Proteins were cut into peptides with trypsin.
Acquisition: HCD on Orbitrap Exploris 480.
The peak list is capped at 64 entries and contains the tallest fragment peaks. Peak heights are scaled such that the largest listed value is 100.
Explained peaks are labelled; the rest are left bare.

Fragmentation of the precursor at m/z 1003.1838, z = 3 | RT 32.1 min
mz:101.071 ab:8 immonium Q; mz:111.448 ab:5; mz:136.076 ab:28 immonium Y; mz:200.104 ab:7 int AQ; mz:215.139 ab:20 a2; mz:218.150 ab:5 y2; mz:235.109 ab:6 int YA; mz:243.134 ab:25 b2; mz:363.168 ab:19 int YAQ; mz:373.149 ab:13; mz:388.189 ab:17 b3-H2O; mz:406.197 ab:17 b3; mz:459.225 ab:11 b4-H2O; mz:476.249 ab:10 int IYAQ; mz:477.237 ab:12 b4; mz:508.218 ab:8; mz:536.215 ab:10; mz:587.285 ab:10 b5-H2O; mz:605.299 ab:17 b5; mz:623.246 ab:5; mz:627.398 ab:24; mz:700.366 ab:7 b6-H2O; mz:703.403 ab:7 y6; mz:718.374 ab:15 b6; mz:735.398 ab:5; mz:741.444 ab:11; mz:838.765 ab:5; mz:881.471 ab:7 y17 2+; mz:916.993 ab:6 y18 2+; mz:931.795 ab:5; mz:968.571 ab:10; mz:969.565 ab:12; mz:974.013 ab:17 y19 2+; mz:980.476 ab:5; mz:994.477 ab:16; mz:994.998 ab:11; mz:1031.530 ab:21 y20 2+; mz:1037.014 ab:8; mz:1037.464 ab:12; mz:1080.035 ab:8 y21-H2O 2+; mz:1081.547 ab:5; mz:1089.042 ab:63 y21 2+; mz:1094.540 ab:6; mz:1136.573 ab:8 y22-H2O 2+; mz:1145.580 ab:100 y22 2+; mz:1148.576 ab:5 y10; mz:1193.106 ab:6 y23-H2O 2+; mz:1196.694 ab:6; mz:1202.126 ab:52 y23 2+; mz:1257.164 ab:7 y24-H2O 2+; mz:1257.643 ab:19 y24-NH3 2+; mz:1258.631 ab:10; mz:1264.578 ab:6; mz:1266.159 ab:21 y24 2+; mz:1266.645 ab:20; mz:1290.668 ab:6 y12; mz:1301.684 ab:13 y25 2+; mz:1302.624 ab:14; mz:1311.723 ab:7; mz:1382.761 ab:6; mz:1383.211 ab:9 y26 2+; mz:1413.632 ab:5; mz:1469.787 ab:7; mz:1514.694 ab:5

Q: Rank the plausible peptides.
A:
#1 EIYAQIIDDNAGTTLVAASSRDKELDAK (99%)